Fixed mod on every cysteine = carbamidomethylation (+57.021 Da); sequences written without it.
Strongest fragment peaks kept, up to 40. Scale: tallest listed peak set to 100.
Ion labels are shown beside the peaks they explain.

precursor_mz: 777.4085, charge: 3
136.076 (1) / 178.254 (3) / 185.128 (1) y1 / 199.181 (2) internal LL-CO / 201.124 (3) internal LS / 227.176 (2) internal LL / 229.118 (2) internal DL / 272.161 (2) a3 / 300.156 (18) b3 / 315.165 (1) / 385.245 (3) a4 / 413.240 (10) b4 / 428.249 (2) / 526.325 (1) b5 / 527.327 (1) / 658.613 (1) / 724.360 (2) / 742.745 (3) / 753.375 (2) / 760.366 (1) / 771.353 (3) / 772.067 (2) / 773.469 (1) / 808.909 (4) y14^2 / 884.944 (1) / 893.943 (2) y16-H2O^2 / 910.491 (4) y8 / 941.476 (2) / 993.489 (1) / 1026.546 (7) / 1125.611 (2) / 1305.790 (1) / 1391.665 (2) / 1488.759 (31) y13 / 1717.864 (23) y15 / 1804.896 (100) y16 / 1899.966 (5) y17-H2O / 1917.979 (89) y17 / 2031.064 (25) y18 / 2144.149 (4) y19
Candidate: ADLLLSTQPGR(+10)EEGSPLELER(+10)
Confidence in the match: 90%
PTMs: a heavy SILAC label on R11 and a heavy SILAC label on R21
Elemental formula: C86[13C]12H164N20[15N]8O36
Calculated mass: 2329.2028 Da
Precursor error: +0.4 ppm
Intensity explained: 90%
Backbone bonds with an ion: 9 of 20
Protein: Amino acid transporter heavy chain SLC3A2 (SLC3A2, P08195)
Protein's organism: Homo sapiens
Order taken from the database: A1-D2, P9-E13, G14-E20

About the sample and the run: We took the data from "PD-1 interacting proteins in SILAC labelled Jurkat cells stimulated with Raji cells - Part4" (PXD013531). The sample comes from Homo sapiens. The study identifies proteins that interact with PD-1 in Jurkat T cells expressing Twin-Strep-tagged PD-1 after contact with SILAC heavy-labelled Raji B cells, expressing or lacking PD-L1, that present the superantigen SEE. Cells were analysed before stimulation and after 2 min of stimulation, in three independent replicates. Conditions of this sample: strain: Jurkat T cells with heavy-labelled Raji B cells; material: PD-1-OST affinity-purified complexes from cell lysate; extract: Strep-Tactin affinity purification. Enzyme used for proteolysis: trypsin. The instrument used was Orbitrap Fusion Lumos. These are deconvoluted peaks, so an ion of higher charge, the precursor included, can appear at its 1+ m/z.